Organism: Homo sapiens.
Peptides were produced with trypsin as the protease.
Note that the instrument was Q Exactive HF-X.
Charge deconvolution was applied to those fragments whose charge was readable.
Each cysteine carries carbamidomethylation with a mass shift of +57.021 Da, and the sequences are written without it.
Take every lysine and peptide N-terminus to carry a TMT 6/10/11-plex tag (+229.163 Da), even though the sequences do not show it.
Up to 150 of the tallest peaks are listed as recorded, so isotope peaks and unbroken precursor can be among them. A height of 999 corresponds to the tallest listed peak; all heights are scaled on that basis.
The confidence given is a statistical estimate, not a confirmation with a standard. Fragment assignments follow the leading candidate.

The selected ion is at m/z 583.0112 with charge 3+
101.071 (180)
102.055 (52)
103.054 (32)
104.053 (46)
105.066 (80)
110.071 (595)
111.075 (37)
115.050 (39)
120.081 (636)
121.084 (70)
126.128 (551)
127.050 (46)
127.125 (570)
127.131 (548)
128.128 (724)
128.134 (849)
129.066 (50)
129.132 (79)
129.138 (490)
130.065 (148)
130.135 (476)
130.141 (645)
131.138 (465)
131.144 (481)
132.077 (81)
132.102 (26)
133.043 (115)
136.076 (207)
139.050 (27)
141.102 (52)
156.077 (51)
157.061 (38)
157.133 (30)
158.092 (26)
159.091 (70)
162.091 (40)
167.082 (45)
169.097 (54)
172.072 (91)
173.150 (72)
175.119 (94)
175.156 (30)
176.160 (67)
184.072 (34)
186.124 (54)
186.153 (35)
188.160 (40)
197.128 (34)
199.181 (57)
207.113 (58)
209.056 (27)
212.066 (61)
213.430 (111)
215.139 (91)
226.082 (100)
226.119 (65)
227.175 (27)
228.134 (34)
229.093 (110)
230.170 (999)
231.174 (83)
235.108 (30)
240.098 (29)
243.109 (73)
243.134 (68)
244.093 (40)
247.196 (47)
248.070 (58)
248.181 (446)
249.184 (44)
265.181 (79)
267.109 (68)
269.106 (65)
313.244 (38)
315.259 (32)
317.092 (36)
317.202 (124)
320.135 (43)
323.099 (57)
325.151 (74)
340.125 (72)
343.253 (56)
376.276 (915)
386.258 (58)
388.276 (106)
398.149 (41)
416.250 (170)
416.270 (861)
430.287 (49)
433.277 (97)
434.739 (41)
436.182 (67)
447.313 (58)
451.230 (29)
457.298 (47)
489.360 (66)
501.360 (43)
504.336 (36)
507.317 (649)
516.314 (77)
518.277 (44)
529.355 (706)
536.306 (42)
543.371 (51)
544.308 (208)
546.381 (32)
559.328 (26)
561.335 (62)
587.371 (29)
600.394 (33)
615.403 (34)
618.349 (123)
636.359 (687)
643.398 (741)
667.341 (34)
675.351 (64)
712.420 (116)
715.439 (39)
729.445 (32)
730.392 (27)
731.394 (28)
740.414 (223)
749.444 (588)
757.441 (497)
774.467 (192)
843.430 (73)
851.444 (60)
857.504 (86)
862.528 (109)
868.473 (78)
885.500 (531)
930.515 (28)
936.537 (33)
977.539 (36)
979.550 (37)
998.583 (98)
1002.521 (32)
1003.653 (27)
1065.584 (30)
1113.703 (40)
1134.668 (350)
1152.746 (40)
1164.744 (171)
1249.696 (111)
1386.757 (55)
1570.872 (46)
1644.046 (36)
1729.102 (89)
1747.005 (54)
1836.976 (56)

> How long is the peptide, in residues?
11 amino acid residues.

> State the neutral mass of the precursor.
1746.012 Da, where the mass equals 3 times (m/z − 1.00728).

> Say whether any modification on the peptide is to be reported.
No, none.

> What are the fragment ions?
101.071: immonium Q; 102.055: immonium E; 104.053: immonium M; 126.128: reporter; 127.125: reporter; 127.131: reporter; 128.128: reporter; 128.134: reporter; 129.132: reporter; 129.138: reporter; 130.135: reporter; 130.141: reporter; 131.138: reporter; 131.144: reporter; 199.181: internal LL-28; 215.139: internal LE-28; 227.175: internal LL; 228.134: internal LN; 229.093: internal NN; 230.170: cleaved tag; 231.174: cleaved tag 13C; 243.109: internal NQ; 243.134: internal LE; 317.202: b1; 376.276: y1; 388.276: a2; 416.270: b2; 501.360: a3; 507.317: y2; 529.355: b3; 544.308: y7-17^2; 615.403: a4; 618.349: y3-18; 636.359: y3; 643.398: b4; 729.445: a5; 740.414: b5-17; 749.444: y4; 757.441: b5; 857.504: a6; 862.528: y5; 868.473: b6-17; 885.500: b6; 998.583: b7

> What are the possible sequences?
SVLNNQLLEMK
Conf.: 0.99